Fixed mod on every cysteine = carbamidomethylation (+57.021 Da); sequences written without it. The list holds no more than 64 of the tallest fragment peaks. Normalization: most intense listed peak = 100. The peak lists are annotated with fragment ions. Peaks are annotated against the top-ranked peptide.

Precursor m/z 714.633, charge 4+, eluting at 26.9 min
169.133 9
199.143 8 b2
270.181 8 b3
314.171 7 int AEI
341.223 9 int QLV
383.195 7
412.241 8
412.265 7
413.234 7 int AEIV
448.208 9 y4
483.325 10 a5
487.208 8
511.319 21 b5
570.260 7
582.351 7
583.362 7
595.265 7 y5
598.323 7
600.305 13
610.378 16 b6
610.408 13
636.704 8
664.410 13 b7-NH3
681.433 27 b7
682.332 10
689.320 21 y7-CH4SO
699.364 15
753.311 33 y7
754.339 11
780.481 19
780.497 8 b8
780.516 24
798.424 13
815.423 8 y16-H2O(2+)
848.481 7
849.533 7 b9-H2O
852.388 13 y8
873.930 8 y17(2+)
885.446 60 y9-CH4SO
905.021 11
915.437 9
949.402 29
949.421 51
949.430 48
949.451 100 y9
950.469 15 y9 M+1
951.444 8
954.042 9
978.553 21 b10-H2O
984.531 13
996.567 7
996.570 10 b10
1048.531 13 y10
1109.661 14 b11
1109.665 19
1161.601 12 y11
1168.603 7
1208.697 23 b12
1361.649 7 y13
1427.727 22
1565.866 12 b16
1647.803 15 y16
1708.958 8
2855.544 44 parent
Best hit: VVAQLVAVSELVTNAAEIVPVSAM(ox)TGDR (prob. 0.99)
Theoretical neutral mass: 2854.5110 Da; Explained intensity: 57%; Cleavages seen: 18 of 27; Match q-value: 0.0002; Stretches of unproven order: Q4-L5, S9-E10, T13-A15, S22-A23, T25-R28

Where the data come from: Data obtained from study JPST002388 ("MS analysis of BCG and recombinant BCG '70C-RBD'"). Experimental condition: organism: Mycobacterium bovis BCG; medium: Sauton medium; extract: SDS-PAGE gel band, in-gel trypsin digest. Proteolysis was carried out with trypsin. Spectra from TripleTOF 5600.